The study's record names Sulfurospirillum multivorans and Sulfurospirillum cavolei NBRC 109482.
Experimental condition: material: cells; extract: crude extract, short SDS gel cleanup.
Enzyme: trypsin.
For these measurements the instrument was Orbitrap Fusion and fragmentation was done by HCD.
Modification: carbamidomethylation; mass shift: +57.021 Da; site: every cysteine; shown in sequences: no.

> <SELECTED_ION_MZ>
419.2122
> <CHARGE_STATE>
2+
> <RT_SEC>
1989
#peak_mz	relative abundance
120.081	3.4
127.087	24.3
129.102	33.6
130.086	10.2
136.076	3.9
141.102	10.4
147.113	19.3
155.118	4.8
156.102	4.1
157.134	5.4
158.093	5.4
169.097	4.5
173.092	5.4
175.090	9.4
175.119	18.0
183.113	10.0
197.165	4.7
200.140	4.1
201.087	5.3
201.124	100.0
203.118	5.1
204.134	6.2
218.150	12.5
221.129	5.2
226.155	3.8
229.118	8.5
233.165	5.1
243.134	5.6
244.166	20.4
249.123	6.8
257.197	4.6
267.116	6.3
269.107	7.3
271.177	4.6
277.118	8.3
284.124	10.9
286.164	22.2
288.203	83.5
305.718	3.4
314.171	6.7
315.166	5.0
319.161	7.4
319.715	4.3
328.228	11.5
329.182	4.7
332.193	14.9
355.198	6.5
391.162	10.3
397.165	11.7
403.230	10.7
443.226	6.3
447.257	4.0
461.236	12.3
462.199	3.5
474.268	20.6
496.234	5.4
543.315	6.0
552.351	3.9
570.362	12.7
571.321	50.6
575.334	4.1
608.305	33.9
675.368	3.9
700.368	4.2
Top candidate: DLFENAK selected as M+1
How sure: good
Other contenders: n/a
PTMs: none
Calculated mass: 835.4076 Da
Intensity explained: 36%
Backbone bonds with an ion: 5 of 6
Neutral mass: 836.410 Da (M+1 peak)
Peak assignments: 120.08 (immonium F); 129.10 (y1-H2O); 130.09 (y1-NH3); 147.11 (y1); 200.14 (y2-H2O); 201.12 (a2); 218.15 (y2); 229.12 (b2); 315.17 (y3-NH3); 332.19 (y3); 391.16 (internal FEN); 443.23 (y4-H2O); 461.24 (y4); 462.20 (internal FENA); 608.31 (y5)
Apparently also in the isolation window: KKIEALPADLR (3+, m/z 418.59): 175.12 (y1); 257.20 (b2); 288.20 (y2); 403.23 (y3); 474.27 (y4); 570.36 (b5); 571.32 (y5)